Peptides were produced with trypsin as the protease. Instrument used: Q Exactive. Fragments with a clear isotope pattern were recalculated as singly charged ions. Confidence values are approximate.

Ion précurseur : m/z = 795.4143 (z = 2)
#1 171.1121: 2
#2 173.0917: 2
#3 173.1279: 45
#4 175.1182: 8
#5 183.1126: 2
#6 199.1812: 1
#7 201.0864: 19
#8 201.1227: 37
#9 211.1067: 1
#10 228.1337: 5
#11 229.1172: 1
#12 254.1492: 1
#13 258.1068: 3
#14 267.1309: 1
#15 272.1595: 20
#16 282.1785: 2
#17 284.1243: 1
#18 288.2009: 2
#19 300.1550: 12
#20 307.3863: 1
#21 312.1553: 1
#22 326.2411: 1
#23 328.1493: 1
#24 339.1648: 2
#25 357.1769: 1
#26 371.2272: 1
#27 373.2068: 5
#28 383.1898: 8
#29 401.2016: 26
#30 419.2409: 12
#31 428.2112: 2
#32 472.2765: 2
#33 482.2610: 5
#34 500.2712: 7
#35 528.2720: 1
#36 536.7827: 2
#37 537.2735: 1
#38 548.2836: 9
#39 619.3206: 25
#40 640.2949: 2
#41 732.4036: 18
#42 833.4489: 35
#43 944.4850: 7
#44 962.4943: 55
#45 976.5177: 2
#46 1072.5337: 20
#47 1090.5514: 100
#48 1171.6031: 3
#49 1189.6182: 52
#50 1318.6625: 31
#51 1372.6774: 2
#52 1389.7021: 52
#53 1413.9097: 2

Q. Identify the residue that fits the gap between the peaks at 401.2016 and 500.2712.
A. The observed gap, 99.0696, agrees with the residue mass of valine (V), 99.0684.

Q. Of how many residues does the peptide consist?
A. The peptide has 14 residues.

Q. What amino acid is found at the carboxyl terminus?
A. Residue: arginine (R).

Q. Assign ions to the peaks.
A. 175.1182 y1 +R, 288.2009 y2 +I, 419.2409 y3 +M, 548.2836 y4 +E, 619.3206 y5 +A, 732.4036 y6 +L, 833.4489 y7 +T, 962.4943 y8 +E, 1090.5514 y9 +Q, 1189.6182 y10 +V, 1318.6625 y11 +E, 1389.7021 y12 +A, 201.1227 b2 +TV, 272.1595 b3 +A, 401.2016 b4 +E, 500.2712 b5 +V, 944.4850 y8-H2O, 1072.5337 y9-H2O, 1372.6774 y12-NH3, 183.1126 b2-H2O, 254.1492 b3-H2O, 383.1898 b4-H2O, 482.2610 b5-H2O, 173.1279 a2, 373.2068 a4, 472.2765 a5, 171.1121 int VA, 173.0917 int AE-CO, 201.0864 int AE, 211.1067 int EV-H2O, 228.1337 int VQ, 229.1172 int EV, 258.1068 int QE, 300.1550 int VAE, 339.1648 int EVQ-H2O, 357.1769 int EVQ, 428.2112 int AEVQ

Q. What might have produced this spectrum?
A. TVAEVQETLAEMIR
Confidence in the match: 0.99

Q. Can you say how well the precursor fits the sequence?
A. The calculated m/z comes out at 795.4138, for an error of +0.6 ppm.

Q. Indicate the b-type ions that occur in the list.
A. b2, b3, b4 and b5.

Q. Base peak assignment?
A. Assignment for m/z 1090.5514: y9, i.e. the last 9 residues (QETLAEMIR), charge 1+.